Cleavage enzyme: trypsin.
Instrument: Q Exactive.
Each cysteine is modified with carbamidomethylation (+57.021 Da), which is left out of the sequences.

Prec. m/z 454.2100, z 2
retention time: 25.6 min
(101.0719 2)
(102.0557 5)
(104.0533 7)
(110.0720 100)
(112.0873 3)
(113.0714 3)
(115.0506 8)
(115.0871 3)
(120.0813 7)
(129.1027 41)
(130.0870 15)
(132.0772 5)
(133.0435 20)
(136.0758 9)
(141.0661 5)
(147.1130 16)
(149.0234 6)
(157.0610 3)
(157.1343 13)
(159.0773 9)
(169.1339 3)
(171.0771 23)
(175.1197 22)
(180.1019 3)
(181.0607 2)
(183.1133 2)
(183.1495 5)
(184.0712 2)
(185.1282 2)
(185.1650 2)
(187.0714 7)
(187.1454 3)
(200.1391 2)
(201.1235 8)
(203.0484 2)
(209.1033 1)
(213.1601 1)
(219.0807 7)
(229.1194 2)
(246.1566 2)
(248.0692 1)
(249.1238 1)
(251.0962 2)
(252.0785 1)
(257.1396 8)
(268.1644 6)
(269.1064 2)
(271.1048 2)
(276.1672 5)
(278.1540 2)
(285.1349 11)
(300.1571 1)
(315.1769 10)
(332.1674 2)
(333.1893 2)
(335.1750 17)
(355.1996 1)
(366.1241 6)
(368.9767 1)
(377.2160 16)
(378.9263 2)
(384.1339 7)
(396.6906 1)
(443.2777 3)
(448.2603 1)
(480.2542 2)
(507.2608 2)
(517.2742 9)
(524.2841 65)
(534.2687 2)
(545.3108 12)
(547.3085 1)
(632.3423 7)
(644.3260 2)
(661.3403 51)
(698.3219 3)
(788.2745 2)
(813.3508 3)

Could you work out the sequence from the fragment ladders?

Charge 2+ and m/z 454.2100 put the neutral mass of the precursor at 906.405 Da.

The y ladder begins at 19.018 (water plus a proton) and is read from the C-terminus:
y1 175.1197: +156.1019 = R
y2 276.1672: +101.0475 = T
y3 377.2160: +101.0488 = T
y4 524.2841: +147.0681 = F
y5 661.3403: +137.0562 = H
From: last y ion; to: whole peptide (MH+); difference: 246.07 = a gap that may be D + M (this step gives no order)

These singly charged ions give only part of the sequence: [246.07 Da]HFTTR.

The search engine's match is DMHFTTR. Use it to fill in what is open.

The gap of 246.07 is DM, calculated 246.067.
The peptide's calculated mass is 906.402 Da.

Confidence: firm
Peak assignments: 104.05 [immonium M] | 110.07 [immonium H] | 112.09 [immonium R-NH3] | 120.08 [immonium F] | 175.12 [y1] | 219.08 [a2] | 249.12 [internal FT] | 257.14 [internal HF-CO] | 269.11 [internal MH] | 276.17 [y2] | 285.13 [internal HF] | 366.12 [b3-H2O] | 377.22 [y3] | 384.13 [b3] | 396.69 [y6++] | 507.26 [y4-NH3] | 524.28 [y4] | 644.33 [y5-NH3] | 661.34 [y5]
Probably mixed in: GGCSPIGMK, charge 2, m/z 453.71; its peaks: 115.05 [b2] | 147.11 [y1] | 278.15 [y2] | 335.18 [y3] | 448.26 [y4] | 545.31 [y5] | 632.34 [y6]